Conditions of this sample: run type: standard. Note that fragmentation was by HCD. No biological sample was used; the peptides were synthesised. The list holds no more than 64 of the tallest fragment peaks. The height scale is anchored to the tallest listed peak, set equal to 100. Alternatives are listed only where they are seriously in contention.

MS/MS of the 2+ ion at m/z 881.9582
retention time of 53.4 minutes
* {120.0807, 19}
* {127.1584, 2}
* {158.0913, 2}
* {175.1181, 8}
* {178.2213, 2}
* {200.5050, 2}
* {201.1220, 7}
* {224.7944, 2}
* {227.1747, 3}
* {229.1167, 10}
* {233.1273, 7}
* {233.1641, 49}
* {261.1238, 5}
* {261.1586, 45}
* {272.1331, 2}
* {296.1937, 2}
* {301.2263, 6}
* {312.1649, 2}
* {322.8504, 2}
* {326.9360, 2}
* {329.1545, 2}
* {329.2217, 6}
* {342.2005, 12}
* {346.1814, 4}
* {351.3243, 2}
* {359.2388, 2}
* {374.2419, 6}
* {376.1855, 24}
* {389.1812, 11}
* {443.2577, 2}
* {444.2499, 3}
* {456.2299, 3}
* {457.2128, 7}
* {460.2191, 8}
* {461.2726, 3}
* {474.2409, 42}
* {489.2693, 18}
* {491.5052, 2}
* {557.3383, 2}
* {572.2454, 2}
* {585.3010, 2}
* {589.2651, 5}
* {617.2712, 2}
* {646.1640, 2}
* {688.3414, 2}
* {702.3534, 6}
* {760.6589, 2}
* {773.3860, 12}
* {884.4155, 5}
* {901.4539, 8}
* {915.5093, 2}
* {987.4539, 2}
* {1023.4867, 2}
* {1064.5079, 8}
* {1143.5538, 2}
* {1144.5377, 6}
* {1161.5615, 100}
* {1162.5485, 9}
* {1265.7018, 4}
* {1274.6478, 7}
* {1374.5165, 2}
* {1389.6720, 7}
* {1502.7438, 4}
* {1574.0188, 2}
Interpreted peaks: y1 175.12, y3 346.18, y4 474.24, y5 589.27, y6 702.35, y7 773.39, y8 901.45, y9 1064.51, y10 1161.56, y11 1274.65, y12 1389.67, y13 1502.74, b2 261.16, b3 374.24, b4 489.27, y1-NH3 158.09, y2-NH3 272.13, y3-NH3 329.15, y4-H2O 456.23, y4-NH3 457.21, y5-NH3 572.25, y8-NH3 884.42, y10-H2O 1143.55, y10-NH3 1144.54, a2 233.16, a4 461.27, internal LD-CO 201.12, internal LD 229.12, internal PY-CO 233.13, internal PY 261.12, internal LDI 342.20, internal FLD 376.19, internal PYQ 389.18, internal PYQA 460.22, imm. F 120.08
Match: LFLDIPYQALDQGNR - very strong, 99%
Mods: none | Chemical formula: C80H123N21O24 | Calculated monoisotopic mass: 1761.9050 Da | Mass error: -1.8 ppm | Bond coverage: 12 of 14 | Observed mass: 1761.902 Da